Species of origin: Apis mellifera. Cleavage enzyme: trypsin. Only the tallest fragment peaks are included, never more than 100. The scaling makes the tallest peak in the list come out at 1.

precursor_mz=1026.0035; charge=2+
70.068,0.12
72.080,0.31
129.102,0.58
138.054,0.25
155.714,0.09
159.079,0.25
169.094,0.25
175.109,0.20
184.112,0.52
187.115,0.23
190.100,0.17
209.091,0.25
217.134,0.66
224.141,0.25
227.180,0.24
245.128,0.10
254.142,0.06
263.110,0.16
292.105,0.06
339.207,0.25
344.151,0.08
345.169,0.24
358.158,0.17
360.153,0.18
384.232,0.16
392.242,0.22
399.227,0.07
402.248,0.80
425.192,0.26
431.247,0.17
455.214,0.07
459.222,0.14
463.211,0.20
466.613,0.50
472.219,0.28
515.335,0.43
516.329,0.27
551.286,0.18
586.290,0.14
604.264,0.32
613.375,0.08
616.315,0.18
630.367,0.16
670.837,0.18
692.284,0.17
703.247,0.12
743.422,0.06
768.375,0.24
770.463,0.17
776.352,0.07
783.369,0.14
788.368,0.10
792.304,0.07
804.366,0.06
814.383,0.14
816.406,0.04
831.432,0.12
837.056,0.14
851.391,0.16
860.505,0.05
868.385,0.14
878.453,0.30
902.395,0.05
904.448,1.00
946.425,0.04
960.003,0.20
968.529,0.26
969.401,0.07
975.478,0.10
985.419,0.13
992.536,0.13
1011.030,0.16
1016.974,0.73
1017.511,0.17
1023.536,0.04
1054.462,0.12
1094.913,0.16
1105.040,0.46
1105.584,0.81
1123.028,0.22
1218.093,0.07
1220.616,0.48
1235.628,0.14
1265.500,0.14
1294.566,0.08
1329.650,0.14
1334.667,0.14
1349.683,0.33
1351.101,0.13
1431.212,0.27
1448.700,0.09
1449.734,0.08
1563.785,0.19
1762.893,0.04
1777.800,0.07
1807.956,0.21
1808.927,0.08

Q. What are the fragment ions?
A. [(402.248, "y3"), (515.335, "y4"), (630.367, "y5"), (878.453, "y7"), (992.536, "y8"), (1105.584, "y9"), (1220.616, "y10"), (1349.683, "y11"), (1448.700, "y12"), (1563.785, "y13"), (1807.956, "y15"), (904.448, "y15++"), (968.529, "y16++"), (946.425, "b8"), (1762.893, "b15"), (860.505, "y7-H2O"), (975.478, "y8-NH3"), (960.003, "y16-NH3++"), (814.383, "b7-NH3"), (816.406, "b14-H2O++"), (1016.974, "p-H2O++"), (1017.511, "p-NH3++"), (344.151, "internal-DVE"), (358.158, "internal-EDL"), (360.153, "internal-PFD"), (459.222, "internal-PFDV"), (70.068, "immonium P"), (72.080, "immonium V"), (516.329, "y4 iso1")]

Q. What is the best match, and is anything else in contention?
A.
- DKPFDVEDLNTFDILNR, probability 0.99